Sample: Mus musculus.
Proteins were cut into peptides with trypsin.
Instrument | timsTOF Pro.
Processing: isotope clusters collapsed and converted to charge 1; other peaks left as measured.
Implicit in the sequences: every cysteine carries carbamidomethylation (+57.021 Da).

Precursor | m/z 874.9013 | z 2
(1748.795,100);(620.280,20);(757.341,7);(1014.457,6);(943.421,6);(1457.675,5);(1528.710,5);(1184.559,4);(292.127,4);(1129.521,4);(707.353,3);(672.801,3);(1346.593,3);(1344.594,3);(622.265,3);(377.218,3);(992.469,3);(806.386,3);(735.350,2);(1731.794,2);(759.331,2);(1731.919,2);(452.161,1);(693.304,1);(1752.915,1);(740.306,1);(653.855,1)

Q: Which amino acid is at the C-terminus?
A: The residue is arginine (R).

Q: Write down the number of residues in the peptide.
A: Number of residues: 15.

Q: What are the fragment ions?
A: 620.280 y5, 757.341 y6, 943.421 y7, 1014.457 y8, 1184.559 y10, 1344.594 y11, 672.801 y11^2, 1457.675 y12, 1528.710 y13, 292.127 b3, 622.265 b6, 735.350 b7, 806.386 b8, 992.469 b9, 1129.521 b10, 740.306 y6-NH3, 707.353 a7, 1748.795 parent

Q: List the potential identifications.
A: {"GYAICGLAWHPTCSR": "almost certain"}